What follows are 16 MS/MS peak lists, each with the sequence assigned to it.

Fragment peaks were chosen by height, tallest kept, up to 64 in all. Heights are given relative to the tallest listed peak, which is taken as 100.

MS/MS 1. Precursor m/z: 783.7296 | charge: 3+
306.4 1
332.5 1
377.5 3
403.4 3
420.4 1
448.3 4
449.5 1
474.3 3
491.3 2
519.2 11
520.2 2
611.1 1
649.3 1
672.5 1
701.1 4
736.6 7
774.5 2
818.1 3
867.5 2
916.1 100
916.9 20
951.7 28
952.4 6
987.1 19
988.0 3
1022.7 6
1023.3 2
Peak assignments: 701.1: y14^2+, 818.1: y16^2+ +AY, 916.1: y18^2+ +PV, 951.7: y19^2+ +A, 987.1: y20^2+ +A, 1022.7: y21^2+ +A, 736.6: y22^3+ +Y, 377.5: b4, 448.3: b5 +A, 519.2: b6 +A, 491.3: a6, 449.5: b5 13C, 520.2: b6 13C
Leading candidate: AAYAAAPVAYGGYAHPYAAAPVAR
Est. probability: 0.90
Runners-up: none
Bond coverage: 7 of 23 | Stretches of unproven order: P7-V8, A9-Y10, G11-R24

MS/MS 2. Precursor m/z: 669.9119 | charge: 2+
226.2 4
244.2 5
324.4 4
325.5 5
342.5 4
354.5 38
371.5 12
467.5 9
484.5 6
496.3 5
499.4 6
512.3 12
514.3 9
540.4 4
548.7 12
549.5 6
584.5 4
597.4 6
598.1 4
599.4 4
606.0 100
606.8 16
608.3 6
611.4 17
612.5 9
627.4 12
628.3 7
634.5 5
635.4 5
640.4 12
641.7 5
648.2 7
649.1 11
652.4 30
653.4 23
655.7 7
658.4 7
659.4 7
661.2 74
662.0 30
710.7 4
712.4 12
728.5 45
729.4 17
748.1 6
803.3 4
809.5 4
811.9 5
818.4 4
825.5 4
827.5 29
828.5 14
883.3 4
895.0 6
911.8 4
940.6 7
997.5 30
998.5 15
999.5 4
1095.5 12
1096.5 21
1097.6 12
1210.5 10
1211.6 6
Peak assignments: 244.2: y2 +PK, 514.3: y4 +NR, 627.4: y5 +L, 728.5: y6 +T, 827.5: y7 +V, 940.6: y8 +L, 997.5: y9 +G, 499.4: y9^2+, 1096.5: y10 +V, 1210.5: y11 +N, 606.0: y11^2+, 512.3: b5, 611.4: b6 +V, 712.4: b7 +T, 825.5: b8 +L, 1095.5: b10 +NR, 496.3: y4-H2O, 809.5: y7-H2O, 324.4: b3-H2O, 548.7: y10^2+ or b10^2+, 661.2: precursor-H2O^2+, 612.5: b6 13C, 729.4: y6 13C, 828.5: y7 13C, 998.5: y9 13C, 1097.6: y10 13C, 1211.6: y11 13C
Leading candidate: KNVGLVTLNRPK
Est. probability: 0.99
Runners-up: none
Bond coverage: 9 of 11 | Stretches of unproven order: N9-R10, P11-K12

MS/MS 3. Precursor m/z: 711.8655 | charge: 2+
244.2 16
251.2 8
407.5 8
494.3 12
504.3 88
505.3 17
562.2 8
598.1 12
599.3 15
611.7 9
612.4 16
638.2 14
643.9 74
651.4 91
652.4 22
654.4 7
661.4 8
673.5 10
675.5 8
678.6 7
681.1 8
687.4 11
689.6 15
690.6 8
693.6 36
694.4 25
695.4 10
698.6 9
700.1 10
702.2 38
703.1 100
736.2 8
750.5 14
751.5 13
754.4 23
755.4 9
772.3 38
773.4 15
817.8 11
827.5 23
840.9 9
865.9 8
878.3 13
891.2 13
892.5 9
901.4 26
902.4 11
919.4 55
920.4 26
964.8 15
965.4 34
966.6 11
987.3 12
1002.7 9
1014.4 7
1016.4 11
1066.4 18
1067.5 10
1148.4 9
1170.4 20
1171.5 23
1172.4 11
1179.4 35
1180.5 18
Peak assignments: 244.2: y2 +PK, 504.3: y4 +PY, 651.4: y5 +F, 750.5: y6 +V, 878.3: y7 +Q, 965.4: y8 +S, 1066.4: y9 +T, 772.3: b8, 919.4: b9 +F, 1016.4: b10 +P, 1179.4: b11 +Y, 754.4: b8-H2O, 901.4: b9-H2O, 703.1: precursor-H2O^2+, 505.3: y4 13C, 652.4: y5 13C, 755.4: b8-H2O 13C, 773.4: b8 13C, 902.4: b9-H2O 13C, 920.4: b9 13C, 966.6: y8 13C, 1067.5: y9 13C, 1180.5: b11 13C
Leading candidate: GGLETSQVFPYPK
Est. probability: 0.99
Runners-up: none
Bond coverage: 8 of 12 | Stretches of unproven order: G1-E4, P12-K13

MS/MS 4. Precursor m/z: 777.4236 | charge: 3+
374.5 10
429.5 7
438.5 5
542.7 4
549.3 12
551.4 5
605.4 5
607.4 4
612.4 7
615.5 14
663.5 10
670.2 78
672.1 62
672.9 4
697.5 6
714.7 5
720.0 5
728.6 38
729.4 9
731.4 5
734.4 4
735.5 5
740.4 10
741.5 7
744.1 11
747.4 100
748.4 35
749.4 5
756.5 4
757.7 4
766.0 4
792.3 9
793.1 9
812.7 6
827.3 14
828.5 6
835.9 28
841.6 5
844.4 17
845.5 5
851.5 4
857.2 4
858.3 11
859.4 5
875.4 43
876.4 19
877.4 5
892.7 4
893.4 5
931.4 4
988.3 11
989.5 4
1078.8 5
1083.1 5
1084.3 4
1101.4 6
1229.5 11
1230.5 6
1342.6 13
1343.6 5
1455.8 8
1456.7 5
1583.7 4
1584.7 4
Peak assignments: 549.3: y4, 747.4: y6 +PT, 374.5: y6^2+, 875.4: y7 +Q, 744.1: y13^2+, 731.4: b6, 844.4: b7 +I, 931.4: b8 +S, 1455.8: b13, 728.6: b13^2+, 1583.7: b14 +Q, 792.3: b14^2+, 858.3: y7-NH3, 827.3: b7-NH3, 615.5: y10^2+ or b11^2+, 672.1: y11^2+ or b12^2+, 988.3: y8 or b9, 1229.5: b11 or y10, 1342.6: y11 or b12, 748.4: y6 13C, 828.5: b7-NH3 13C, 845.5: b7 13C, 859.4: y7-NH3 13C, 876.4: y7 13C, 1456.7: b13 13C, 1584.7: b14 13C
Leading candidate: LLEFNNISGLQLIQPTPNYR
Est. probability: 0.99
Runners-up: none
Bond coverage: 6 of 19 | Stretches of unproven order: L1-N6, G9-I13, P15-T16, P17-R20

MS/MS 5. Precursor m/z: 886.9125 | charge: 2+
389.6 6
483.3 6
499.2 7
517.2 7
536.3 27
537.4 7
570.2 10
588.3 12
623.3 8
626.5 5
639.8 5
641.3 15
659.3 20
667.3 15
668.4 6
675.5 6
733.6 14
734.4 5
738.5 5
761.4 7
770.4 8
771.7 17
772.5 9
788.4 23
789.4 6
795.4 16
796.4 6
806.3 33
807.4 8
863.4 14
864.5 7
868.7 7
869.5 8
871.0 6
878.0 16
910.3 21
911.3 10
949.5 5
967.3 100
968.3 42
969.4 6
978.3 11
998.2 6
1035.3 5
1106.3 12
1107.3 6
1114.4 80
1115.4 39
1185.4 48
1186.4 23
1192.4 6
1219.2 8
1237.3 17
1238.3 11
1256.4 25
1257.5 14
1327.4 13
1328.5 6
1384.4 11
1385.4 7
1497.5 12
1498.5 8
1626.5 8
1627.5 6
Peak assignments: 536.3: y4, 667.3: y5 +M, 738.5: y6 +A, 795.4: y7 +G, 910.3: y8 +D, 967.3: y9 +G, 1114.4: y10 +F, 1185.4: y11 +A, 1256.4: y12 +A, 1327.4: y13 +A, 517.2: b6, 588.3: b7 +A, 659.3: b8 +A, 806.3: b9 +F, 863.4: b10 +G, 978.3: b11 +D, 1035.3: b12 +G, 1106.3: b13 +A, 1237.3: b14 +M, 1384.4: b15 +F, 1497.5: b16 +I, 1626.5: b17 +E, 949.5: y9-H2O, 499.2: b6-H2O, 570.2: b7-H2O, 641.3: b8-H2O, 788.4: b9-H2O, 1219.2: b14-H2O, 878.0: precursor-H2O^2+, 537.4: y4 13C, 668.4: y5 13C, 789.4: b9-H2O 13C, 796.4: y7 13C, 807.4: b9 13C, 864.5: b10 13C, 911.3: y8 13C, 968.3: y9 13C, 1107.3: b13 13C, 1115.4: y10 13C, 1186.4: y11 13C, 1238.3: b14 13C, 1257.5: y12 13C, 1328.5: y13 13C, 1385.4: b15 13C, 1498.5: b16 13C, 1627.5: b17 13C
Leading candidate: ASSEAAAAFGDGAMFIEK
Est. probability: 0.99
Runners-up: none
Bond coverage: 13 of 17 | Stretches of unproven order: A1-A5

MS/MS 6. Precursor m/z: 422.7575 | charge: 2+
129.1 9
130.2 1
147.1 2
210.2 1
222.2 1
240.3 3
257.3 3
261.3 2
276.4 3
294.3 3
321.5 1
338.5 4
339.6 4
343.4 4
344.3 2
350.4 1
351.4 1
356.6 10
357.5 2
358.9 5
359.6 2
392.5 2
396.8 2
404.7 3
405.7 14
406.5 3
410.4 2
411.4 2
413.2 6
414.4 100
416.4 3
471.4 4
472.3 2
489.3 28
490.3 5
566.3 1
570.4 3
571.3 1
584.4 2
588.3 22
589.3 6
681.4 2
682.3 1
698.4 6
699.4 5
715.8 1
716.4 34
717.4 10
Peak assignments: 261.3: y2 +NK, 489.3: y4 +PM, 588.3: y5 +V, 716.4: y6 +K, 358.9: y6^2+, 257.3: b2 +KK, 698.4: b6, 129.1: y1-H2O, 471.4: y4-H2O, 570.4: y5-H2O, 240.3: b2-NH3, 681.4: b6-NH3, 490.3: y4 13C, 571.3: y5-H2O 13C, 589.3: y5 13C, 717.4: y6 13C
Leading candidate: KKVPMNK
Est. probability: 0.99
Runners-up: none
Bond coverage: 5 of 6 | Stretches of unproven order: P4-M5

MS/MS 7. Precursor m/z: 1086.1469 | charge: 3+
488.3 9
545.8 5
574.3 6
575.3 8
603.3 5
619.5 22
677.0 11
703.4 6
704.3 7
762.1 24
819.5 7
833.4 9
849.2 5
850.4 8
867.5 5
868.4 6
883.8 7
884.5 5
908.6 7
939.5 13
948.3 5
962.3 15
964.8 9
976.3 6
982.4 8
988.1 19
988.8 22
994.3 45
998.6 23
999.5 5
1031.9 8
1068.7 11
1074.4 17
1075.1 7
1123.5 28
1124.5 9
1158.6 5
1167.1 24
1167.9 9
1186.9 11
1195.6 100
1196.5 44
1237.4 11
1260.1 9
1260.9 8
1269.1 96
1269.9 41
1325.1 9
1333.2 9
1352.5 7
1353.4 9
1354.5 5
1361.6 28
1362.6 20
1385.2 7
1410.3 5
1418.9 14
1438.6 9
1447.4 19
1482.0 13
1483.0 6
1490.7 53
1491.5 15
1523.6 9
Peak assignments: 488.3: y5, 603.3: y6 +D, 704.3: y7 +T, 833.4: y8 +E, 962.3: y9 +E, 545.8: y10^2+ +K, 1237.4: y11 +F, 619.5: y11^2+, 1352.5: y12 +D, 677.0: y12^2+, 762.1: y14^2+ +GI, 819.5: y15^2+ +D, 883.8: y16^2+ +E, 948.3: y17^2+ +Q, 998.6: y18^2+ +T, 1123.5: y20^2+ +SY, 1167.1: y21^2+ +S, 1195.6: y22^2+ +G, 1269.1: y23^2+ +F, 1333.2: y24^2+ +Q, 1361.6: y25^2+ +G, 1418.9: y26^2+ +N, 1031.9: y29^3+ +LSG, 867.5: b8, 1385.2: b25^2+, 1260.1: y23-H2O^2+, 574.3: b6-H2O, 575.3: b6-NH3, 703.4: b7-NH3, 849.2: b8-H2O, 850.4: b8-NH3, 1075.1: b20-H2O^2+, 994.3: y28^3+ or b10-NH3, 1447.4: y27^2+ or b27-H2O^2+, 1490.7: b14 or y28^2+
Leading candidate: YLSGNGQFGSSYTQEDGIDFKEETDAAGNR
Est. probability: 0.99
Runners-up: none
Bond coverage: 21 of 29 | Stretches of unproven order: L2-G4, S11-Y12, G17-I18, A26-R30

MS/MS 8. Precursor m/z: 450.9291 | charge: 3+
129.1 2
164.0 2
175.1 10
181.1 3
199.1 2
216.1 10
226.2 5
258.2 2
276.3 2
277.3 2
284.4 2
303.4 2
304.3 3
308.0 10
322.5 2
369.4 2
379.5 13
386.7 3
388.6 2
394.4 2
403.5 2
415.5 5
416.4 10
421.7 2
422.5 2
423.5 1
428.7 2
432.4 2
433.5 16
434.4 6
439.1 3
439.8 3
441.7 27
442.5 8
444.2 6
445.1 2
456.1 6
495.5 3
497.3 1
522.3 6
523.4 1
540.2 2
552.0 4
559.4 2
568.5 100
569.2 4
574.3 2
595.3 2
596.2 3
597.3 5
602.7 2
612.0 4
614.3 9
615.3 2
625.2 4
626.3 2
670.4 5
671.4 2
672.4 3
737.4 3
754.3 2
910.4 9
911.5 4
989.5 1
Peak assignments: 614.3: y6, 308.0: y6^2+, 910.4: y9 +PAK, 456.1: y9^2+, 568.5: y11^2+ +PK, 379.5: y11^3+, 216.1: b2 +SQ, 737.4: b7, 597.3: y6-NH3, 615.3: y6 13C, 911.5: y9 13C
Leading candidate: SQPKPAKPEVAAK
Est. probability: 0.90
Runners-up: none
Bond coverage: 3 of 12 | Stretches of unproven order: S1-Q2, P3-K4, P5-K7, P8-K13

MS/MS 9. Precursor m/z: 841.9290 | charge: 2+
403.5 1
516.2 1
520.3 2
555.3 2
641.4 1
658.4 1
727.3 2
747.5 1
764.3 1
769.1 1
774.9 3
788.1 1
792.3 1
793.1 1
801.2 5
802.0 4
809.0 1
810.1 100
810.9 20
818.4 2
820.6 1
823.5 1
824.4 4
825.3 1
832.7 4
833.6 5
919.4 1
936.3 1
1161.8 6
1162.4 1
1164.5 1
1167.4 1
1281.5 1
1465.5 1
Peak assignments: 801.2: b7-NH3, 832.7: precursor-H2O^2+
Leading candidate: YRAELNATTM[+15.9949]LGQAK
Est. probability: 0.90
Runners-up: none
Bond coverage: 0 of 14 | Stretches of unproven order: Y1-K15

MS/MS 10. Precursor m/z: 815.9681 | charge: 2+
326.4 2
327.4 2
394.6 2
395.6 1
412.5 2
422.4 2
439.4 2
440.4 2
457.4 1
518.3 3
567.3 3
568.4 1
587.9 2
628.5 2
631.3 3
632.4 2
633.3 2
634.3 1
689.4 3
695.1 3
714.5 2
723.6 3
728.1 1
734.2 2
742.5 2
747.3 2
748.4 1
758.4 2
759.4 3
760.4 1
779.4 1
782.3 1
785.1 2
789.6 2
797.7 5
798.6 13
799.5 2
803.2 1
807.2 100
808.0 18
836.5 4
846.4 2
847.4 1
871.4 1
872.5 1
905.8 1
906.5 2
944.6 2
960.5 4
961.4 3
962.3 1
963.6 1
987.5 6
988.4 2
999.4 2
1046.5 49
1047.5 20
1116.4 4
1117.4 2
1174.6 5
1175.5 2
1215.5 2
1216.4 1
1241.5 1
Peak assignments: 689.4: y7, 836.5: y8 +F, 1046.5: y10 +PI, 1174.6: y11 +K, 695.1: y13^2+ +TL, 567.3: b5-H2O, 807.2: precursor-H2O^2+, 1047.5: y10 13C, 1175.5: y11 13C
Leading candidate: QNTLKPIFGGLLSSR
Est. probability: 0.90
Runners-up: none
Bond coverage: 5 of 14 | Stretches of unproven order: Q1-N2, T3-L4, P6-I7, G9-R15

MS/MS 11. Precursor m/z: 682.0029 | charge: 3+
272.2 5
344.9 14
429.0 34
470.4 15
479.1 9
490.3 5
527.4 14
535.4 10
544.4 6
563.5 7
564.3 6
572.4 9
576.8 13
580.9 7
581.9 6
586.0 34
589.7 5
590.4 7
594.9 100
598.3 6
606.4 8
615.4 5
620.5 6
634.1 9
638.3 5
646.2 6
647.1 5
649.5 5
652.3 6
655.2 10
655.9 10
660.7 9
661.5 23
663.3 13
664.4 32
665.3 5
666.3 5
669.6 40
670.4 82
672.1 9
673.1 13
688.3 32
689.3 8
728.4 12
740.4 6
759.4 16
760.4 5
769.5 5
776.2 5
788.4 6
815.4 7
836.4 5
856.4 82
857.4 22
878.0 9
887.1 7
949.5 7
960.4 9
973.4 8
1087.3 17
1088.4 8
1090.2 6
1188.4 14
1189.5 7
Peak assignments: 272.2: y2 +PR, 490.3: y4 +SM, 688.3: y6 +PT, 344.9: y6^2+, 759.4: y7 +A, 856.4: y8 +P, 429.0: y8^2+, 479.1: y9^2+ +T, 728.4: b6, 815.4: b7 +S, 973.4: b9 +GT, 1087.3: b10 +N, 544.4: b10^2+, 1188.4: b11 +T, 594.9: b11^2+, 887.1: b17^2+, 470.4: y9-H2O^2+, 527.4: y10-H2O^2+, 535.4: b10-H2O^2+, 878.0: b17-H2O^2+, 689.3: y6 13C, 760.4: y7 13C, 857.4: y8 13C, 1088.4: b10 13C, 1189.5: b11 13C
Leading candidate: KGWQDLSGTNTPAPTSMPR
Est. probability: 0.99
Runners-up: none
Bond coverage: 9 of 18 | Stretches of unproven order: K1-L6, G8-T9, P14-T15, S16-M17, P18-R19

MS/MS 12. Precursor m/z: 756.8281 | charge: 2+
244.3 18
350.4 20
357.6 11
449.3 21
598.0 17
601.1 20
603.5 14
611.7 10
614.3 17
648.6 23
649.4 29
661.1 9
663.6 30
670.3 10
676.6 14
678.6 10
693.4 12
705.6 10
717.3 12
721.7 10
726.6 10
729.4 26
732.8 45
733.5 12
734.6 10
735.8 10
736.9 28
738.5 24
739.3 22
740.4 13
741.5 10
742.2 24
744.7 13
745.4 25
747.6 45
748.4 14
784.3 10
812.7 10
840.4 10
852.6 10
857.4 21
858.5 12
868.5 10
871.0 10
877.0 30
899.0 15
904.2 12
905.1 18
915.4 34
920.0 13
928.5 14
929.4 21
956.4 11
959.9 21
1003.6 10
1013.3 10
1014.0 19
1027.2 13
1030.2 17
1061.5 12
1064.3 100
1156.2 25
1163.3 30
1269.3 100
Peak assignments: 244.3: y2 +PK, 614.3: y6, 729.4: y7 +D, 915.4: y8 +W, 1064.3: y9 +C[+45.9877], 1163.3: y10 +V, 449.3: b4, 598.0: b5 +C[+45.9877], 784.3: b6 +W, 956.4: b8 +DG, 1027.2: b9 +A, 1156.2: b10 +E, 1269.3: b11 +I, 747.6: precursor-H2O^2+
Leading candidate: DAYVC[+45.9877]WDGAEIPK
Est. probability: 0.99
Runners-up: none
Bond coverage: 9 of 12 | Stretches of unproven order: D1-Y3, P12-K13

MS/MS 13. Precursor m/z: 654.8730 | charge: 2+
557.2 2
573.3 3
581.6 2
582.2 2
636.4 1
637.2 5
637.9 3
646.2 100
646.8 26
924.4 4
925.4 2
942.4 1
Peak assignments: 924.4: y10, 646.2: precursor-H2O^2+, 646.8: precursor-NH3^2+, 925.4: y10 13C
Leading candidate: QQKPAAKPQAGGK
Est. probability: 0.90
Runners-up: none
Bond coverage: 1 of 12 | Stretches of unproven order: Q1-K3, P4-K13

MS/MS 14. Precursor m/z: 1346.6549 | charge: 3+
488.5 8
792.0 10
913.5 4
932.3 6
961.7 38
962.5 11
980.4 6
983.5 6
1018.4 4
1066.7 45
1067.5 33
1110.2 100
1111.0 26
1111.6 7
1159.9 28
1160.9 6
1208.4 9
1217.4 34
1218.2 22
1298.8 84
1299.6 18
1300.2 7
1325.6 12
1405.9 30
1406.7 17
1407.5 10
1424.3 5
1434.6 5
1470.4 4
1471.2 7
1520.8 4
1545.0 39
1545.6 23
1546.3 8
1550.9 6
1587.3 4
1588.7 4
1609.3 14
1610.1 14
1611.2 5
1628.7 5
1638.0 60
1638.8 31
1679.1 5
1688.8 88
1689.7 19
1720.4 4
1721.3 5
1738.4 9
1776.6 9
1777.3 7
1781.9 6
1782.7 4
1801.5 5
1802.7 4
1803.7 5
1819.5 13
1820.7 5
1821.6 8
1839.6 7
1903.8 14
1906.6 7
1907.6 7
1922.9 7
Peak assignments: 488.5: y4, 983.5: y8, 792.0: y13^2+, 961.7: y16^2+ +PEI, 1018.4: y17^2+ +L, 1066.7: y18^2+ +P, 1110.2: y19^2+ +S, 1159.9: y20^2+ +V, 1217.4: y21^2+ +D, 1298.8: y22^2+ +Y, 1405.9: y24^2+ +TL, 1470.4: y25^2+ +E, 1545.0: y26^2+ +C[+45.9877], 1609.3: y27^2+ +E, 1638.0: y28^2+ +G, 1688.8: y29^2+ +T, 1903.8: y33^2+, 1819.5: b16, 1906.6: b17 +S, 1208.4: y21-H2O^2+, 932.3: b9-H2O, 1820.7: b16 13C, 1907.6: b17 13C
Leading candidate: TMEDSVTGEC[+45.9877]ETLYDVSPLPEITLQTRPWLVPFPK
Est. probability: 0.99
Runners-up: none
Bond coverage: 17 of 34 | Stretches of unproven order: T1-M2, E3-V6, T12-L13, P20-I22, T23-R27, P28-V31, P32-K35

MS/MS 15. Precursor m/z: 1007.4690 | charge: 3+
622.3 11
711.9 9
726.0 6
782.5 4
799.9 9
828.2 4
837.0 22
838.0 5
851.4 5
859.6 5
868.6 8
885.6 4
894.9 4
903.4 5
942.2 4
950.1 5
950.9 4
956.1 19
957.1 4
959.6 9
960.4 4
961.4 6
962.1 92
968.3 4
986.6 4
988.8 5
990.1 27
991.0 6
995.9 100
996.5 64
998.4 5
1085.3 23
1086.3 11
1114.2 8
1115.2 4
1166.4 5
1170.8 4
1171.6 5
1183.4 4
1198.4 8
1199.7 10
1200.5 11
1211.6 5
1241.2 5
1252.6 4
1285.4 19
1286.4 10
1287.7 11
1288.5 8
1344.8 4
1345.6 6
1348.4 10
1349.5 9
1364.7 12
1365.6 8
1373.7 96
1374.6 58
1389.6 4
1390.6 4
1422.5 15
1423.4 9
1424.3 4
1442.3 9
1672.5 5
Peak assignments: 622.3: y6, 851.4: y8 +ND, 998.4: y9 +F, 1085.3: y10 +S, 1198.4: y11 +I, 1285.4: y12 +S, 1422.5: y13 +H, 711.9: y13^2+, 837.0: y15^2+ +HL, 1287.7: y22^2+, 1373.7: y24^2+ +GD, 1442.3: y25^2+ +H, 962.1: y25^3+, 1348.4: b11, 799.9: b13^2+ +HL, 968.3: b16^2+ +HSI, 1200.5: b20^2+, 959.6: b16-H2O^2+, 1086.3: y10 13C, 1286.4: y12 13C, 1349.5: b11 13C
Leading candidate: HHGDAYLYLYDHLHSISFNDVFSGGR
Est. probability: 0.99
Runners-up: none
Bond coverage: 11 of 25 | Stretches of unproven order: G3-D4, A5-D11, H12-L13, N19-D20, V21-R26

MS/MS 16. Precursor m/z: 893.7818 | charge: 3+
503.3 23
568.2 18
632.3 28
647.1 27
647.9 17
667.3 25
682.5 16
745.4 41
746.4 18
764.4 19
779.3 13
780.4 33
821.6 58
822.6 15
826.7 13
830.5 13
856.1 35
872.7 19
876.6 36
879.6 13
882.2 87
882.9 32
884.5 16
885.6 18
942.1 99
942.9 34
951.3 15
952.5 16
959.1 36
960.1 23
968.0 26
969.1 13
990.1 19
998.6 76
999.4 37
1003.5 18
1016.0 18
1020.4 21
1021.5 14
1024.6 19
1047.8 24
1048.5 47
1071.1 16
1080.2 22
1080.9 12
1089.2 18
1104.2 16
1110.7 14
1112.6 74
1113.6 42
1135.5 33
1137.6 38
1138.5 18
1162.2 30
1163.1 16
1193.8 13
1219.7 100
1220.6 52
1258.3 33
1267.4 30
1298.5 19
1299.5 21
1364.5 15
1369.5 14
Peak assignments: 503.3: y4, 632.3: y5 +E, 745.4: y6 +L, 1020.4: y8 +QF, 1135.5: y9 +D, 1298.5: y10 +Y, 1369.5: y11 +A, 856.1: y14^2+ +RNA, 942.1: y16^2+ +GD, 998.6: y17^2+ +I, 1048.5: y18^2+ +V, 1112.6: y19^2+ +E, 1162.2: y20^2+ +V, 1219.7: y21^2+ +D, 830.5: b15^2+, 968.0: b17^2+ +QF, 1024.6: b18^2+ +L, 1089.2: b19^2+ +E, 1267.4: b22^2+ +DLQ, 1003.5: y8-NH3, 667.3: b6-NH3, 779.3: b7-H2O, 952.5: b9-NH3, 682.5: b13-H2O^2+, 885.6: b16-H2O^2+, 1080.2: b19-H2O^2+, 568.2: b5-NH3 or y9^2+, 746.4: y6 13C, 1021.5: y8 13C
Leading candidate: QIDVEVIGDRNAAYDQFLEDLQK
Est. probability: 0.99
Runners-up: none
Bond coverage: 15 of 22 | Stretches of unproven order: Q1-I2, G8-D9, R10-A12, Q16-F17, D20-Q22

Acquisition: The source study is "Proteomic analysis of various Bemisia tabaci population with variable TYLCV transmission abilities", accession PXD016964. The sample originates from Bemisia tabaci. Recorded for this sample: material: whole adult insects; medium: cotton seedlings. The peptides come from proteins digested with trypsin. The data come from LTQ Orbitrap Velos. Fragment masses are of low resolution, good to about 0.5 m/z.